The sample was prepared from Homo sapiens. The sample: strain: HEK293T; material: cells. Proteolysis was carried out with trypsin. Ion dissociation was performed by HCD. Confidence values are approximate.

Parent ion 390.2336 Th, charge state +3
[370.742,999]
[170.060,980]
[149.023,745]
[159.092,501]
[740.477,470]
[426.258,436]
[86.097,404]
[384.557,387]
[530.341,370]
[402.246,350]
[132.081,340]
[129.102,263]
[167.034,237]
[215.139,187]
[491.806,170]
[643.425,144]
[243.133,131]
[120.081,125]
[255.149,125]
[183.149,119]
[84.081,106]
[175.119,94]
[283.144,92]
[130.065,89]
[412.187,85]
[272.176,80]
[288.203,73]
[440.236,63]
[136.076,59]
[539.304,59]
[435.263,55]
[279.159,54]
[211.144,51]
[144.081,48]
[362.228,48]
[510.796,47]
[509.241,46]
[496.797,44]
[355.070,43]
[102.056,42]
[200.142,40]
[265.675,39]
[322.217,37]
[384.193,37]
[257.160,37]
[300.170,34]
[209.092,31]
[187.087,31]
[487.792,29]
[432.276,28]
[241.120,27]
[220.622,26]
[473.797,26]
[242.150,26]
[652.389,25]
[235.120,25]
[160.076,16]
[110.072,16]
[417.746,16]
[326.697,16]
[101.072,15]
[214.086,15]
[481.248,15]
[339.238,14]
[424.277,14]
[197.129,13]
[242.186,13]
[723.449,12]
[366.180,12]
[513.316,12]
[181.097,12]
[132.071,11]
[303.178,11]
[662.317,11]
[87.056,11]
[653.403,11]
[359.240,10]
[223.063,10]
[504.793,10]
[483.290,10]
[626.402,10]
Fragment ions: 175.119: y1 +R; 288.203: y2 +L; 402.246: y3 +N; 530.341: y4 +K; 265.675: y4²⁺; 643.425: y5 +L; 322.217: y5²⁺; 740.477: y6 +P; 370.742: y6²⁺; 435.263: y7²⁺ +E; 491.806: y8²⁺ +L; 300.170: b2 +WL; 513.316: y4-NH3; 257.160: y4-NH3²⁺; 626.402: y5-NH3; 723.449: y6-NH3; 362.228: y6-NH3²⁺; 426.258: y7-H2O²⁺; 483.290: y8-NH3²⁺; 272.176: a2; 384.557: precursor-NH3³⁺; 183.149: internal-PL-CO; 211.144: internal-PL; 215.139: internal-LE-CO; 242.186: internal-LK; 243.133: internal-LE; 339.238: internal-PLK; 84.081: imm K-NH3; 86.097: imm L/I; 87.056: imm N; 102.056: imm E; 159.092: imm W
Best match: WLEPLKNLR
Confidence in the match: firm
Elemental formula: C55H89N15O13
Share of listed intensity explained: 57%
Bond coverage: 8 of 8
Protein's organism: Homo sapiens
Residues the ladder does not order: none